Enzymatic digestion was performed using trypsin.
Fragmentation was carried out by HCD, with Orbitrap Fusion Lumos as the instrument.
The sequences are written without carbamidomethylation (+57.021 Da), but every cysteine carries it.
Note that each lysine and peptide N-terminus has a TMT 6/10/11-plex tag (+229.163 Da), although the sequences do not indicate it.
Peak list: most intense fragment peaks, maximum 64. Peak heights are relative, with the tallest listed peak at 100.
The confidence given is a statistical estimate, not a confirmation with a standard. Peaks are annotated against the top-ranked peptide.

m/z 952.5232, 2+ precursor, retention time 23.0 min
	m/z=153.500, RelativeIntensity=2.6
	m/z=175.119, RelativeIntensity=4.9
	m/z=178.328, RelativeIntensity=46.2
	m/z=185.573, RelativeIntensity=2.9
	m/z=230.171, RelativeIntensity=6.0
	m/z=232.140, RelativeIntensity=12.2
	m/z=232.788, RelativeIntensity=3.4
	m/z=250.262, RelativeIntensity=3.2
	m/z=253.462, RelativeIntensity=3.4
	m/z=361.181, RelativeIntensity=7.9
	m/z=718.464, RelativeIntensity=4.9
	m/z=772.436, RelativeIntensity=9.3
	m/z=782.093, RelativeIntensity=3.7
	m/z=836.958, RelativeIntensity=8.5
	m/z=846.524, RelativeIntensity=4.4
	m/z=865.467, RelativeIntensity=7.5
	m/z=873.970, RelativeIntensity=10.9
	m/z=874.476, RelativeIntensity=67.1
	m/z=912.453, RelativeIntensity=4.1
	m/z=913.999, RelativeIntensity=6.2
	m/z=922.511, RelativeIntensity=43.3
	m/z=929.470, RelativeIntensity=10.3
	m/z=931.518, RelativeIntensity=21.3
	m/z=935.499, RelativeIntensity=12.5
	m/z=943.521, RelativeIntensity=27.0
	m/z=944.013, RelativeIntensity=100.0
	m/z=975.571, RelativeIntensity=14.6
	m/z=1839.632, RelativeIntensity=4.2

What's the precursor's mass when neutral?
1903.032 Da; that is (m/z − 1.00728) times 2.

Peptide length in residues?
Length: 12 residues.

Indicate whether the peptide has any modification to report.
No, nothing to report.

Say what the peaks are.
175.119 is y1 +R, 232.140 is y2 +G, 361.181 is y3 +E, 929.470 is y8, 718.464 is b2 +MK, 846.524 is b3 +Q, 975.571 is b4 +E, 772.436 is b9²⁺, 836.958 is b10²⁺ +E, 865.467 is b11²⁺ +G, 912.453 is y8-NH3, 943.521 is precursor-H2O²⁺, 944.013 is precursor-NH3²⁺, 230.171 is intact tag

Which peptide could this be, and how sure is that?
MKQEPVRSEEGR
Chance of being right: 99%

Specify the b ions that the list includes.
b2, b3, b4, b9, b10 and b11.